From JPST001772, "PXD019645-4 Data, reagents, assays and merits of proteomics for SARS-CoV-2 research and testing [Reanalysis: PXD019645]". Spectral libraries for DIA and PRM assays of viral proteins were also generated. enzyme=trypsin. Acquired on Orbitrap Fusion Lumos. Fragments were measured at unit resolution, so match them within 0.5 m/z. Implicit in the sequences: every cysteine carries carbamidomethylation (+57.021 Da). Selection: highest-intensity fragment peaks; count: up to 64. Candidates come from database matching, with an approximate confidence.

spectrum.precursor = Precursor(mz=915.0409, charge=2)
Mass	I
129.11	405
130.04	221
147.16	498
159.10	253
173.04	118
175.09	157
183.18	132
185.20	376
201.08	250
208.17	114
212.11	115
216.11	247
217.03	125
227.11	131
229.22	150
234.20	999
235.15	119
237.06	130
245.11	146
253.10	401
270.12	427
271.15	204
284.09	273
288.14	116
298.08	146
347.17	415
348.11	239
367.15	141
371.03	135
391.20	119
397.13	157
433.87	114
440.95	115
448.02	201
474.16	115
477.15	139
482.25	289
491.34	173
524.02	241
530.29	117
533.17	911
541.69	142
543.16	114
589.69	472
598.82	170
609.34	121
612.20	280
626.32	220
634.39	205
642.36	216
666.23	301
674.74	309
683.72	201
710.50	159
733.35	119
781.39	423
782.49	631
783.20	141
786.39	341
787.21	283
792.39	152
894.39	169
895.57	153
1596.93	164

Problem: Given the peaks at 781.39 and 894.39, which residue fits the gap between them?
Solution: gap=113.00; residue=leucine or isoleucine (L/I); residue mass=113.08

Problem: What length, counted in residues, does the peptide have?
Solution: Its length is 17 residues.

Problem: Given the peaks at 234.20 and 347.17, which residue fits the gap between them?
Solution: Difference 112.97, in line with leucine or isoleucine (L/I) (residue mass 113.08).

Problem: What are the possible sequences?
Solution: LRPSVLDLSTLSTVISK
Reliability: very strong, 99%

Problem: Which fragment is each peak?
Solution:
| m/z | ion |
|---|---|
| 147.16 | y1 +K |
| 234.20 | y2 +S |
| 347.17 | y3 +I |
| 634.39 | y6 +STV |
| 270.12 | b2 +LR |
| 367.15 | b3 +P |
| 666.23 | b6 +SVL |
| 781.39 | b7 +D |
| 894.39 | b8 +L |
| 448.02 | b8(2+) |
| 491.34 | b9(2+) +S |
| 129.11 | y1-H2O |
| 216.11 | y2-H2O |
| 530.29 | y5-NH3 |
| 253.10 | b2-NH3 |